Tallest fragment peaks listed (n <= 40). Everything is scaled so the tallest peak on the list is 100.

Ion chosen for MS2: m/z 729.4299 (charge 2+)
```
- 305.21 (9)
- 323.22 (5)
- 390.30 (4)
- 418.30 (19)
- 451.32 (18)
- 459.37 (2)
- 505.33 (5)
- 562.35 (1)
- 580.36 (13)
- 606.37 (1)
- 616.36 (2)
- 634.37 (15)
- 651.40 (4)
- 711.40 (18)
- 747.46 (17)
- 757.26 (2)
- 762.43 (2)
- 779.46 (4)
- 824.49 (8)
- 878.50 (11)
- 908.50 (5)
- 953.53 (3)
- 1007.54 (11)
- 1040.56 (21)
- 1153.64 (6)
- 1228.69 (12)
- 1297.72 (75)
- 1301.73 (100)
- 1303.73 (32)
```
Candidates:
* (+304.21)-LSEIMEK(+304.21) [0.99]
Protein: Adenylate kinase isoenzyme 1 (AK1, P00568); Position in protein: 57-63; Organism: Homo sapiens; Precursor neutral mass: 1456.845 Da
Explained peaks:
```
- 305.21 (9) "unknown"
- 323.22 (5) "unknown"
- 390.30 (4) "a1"
- 418.30 (19) "b1"
- 451.32 (18) "y1"
- 459.37 (2) "unknown"
- 505.33 (5) "b2"
- 562.35 (1) "y2-H2O"
- 580.36 (13) "y2"
- 606.37 (1) "a3"
- 616.36 (2) "b3-H2O"
- 634.37 (15) "b3"
- 651.40 (4) "unknown"
- 711.40 (18) "y3"
- 747.46 (17) "b4"
- 757.26 (2) "unknown"
- 762.43 (2) "unknown"
- 779.46 (4) "unknown"
- 824.49 (8) "y4"
- 878.50 (11) "b5"
- 908.50 (5) "unknown"
- 953.53 (3) "y5"
- 1007.54 (11) "b6"
- 1040.56 (21) "y6"
- 1153.64 (6) "unknown"
- 1228.69 (12) "unknown"
- 1297.72 (75) "unknown"
- 1301.73 (100) "unknown"
- 1303.73 (32) "unknown"
```

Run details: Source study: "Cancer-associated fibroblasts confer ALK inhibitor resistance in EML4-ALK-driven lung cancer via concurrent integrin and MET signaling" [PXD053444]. The material is from Homo sapiens. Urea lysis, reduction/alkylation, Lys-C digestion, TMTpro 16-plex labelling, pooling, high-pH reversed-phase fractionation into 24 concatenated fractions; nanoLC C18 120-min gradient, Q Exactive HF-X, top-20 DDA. Conditions of this sample: run type: fraction series; extract: whole proteome (no phospho-enrichment); tmt channels: vehicle (DMSO) or ALK inhibitor (AL1), monoculture or coculture with fibroblasts, 4 replicates each; fraction: 17.